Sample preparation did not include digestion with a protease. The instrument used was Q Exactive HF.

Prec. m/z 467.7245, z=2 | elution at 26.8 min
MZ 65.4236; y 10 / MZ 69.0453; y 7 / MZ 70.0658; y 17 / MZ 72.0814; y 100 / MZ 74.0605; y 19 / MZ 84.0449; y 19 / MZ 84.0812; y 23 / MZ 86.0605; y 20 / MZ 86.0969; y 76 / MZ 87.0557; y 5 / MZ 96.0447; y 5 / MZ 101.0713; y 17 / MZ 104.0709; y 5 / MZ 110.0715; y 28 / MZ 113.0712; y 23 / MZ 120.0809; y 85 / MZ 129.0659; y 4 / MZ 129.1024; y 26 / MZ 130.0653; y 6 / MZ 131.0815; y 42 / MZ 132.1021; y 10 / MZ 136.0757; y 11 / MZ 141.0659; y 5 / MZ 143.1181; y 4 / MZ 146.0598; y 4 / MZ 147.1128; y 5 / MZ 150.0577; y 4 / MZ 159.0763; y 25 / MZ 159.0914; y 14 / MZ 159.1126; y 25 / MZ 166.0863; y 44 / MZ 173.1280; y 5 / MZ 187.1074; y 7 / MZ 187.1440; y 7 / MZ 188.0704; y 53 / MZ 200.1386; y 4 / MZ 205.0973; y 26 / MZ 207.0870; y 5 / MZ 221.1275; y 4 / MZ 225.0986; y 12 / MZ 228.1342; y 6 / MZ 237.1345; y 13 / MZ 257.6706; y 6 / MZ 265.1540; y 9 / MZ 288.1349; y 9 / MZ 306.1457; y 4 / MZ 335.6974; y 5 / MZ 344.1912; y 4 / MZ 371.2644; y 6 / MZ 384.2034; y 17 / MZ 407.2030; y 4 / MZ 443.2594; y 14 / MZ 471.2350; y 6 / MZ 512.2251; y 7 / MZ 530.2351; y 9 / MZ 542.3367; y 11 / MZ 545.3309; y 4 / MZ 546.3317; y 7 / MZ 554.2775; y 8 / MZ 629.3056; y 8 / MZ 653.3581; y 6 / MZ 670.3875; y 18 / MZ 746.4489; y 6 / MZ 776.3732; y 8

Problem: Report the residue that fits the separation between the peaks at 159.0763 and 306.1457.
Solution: Observed 147.0694, residue mass 147.0684, matched to phenylalanine (F).

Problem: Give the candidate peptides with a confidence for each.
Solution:
1) GTFVHSTW [near certain]

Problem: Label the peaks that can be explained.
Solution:
ion	m/z
y1	205.0973
y4	530.2351
y6	776.3732
b2	159.0763
b3	306.1457
b6	629.3056
y4-H2O	512.2251
b2-H2O	141.0659
b3-H2O	288.1349
a2	131.0815
internal FVH	384.2034
internal FVHS	471.2350
imm V	72.0814
imm T	74.0605
imm H	110.0715
imm F	120.0809
imm W	159.0914

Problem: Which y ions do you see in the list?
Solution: y1, y4 and y6.